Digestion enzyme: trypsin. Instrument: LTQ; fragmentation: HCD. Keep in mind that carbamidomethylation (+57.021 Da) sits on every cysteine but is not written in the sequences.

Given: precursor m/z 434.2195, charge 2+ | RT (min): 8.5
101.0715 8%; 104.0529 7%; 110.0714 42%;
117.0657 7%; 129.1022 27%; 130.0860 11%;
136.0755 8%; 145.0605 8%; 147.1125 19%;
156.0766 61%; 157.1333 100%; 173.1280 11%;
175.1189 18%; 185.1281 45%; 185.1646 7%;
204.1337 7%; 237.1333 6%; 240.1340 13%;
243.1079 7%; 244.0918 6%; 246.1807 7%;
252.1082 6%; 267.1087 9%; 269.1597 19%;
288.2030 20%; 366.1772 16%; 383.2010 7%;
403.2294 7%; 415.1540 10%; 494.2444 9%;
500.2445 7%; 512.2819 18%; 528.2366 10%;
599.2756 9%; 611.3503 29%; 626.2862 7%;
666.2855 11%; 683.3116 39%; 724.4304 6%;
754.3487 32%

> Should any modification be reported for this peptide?
No.

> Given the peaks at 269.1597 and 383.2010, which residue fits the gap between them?
Observed 114.0413, residue mass 114.0429, matched to asparagine (N).

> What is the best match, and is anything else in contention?
1) LAGDQNLH - near certain, 99%

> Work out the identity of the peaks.
101.0715 immonium Q
110.0714 immonium H
156.0766 y1
157.1333 a2
185.1281 b2
243.1079 QN internal
244.0918 DQ internal
269.1597 y2
366.1772 y3-17
383.2010 y3
415.1540 GDQN internal
599.2756 b6
626.2862 y5
666.2855 y6-17
683.3116 y6
754.3487 y7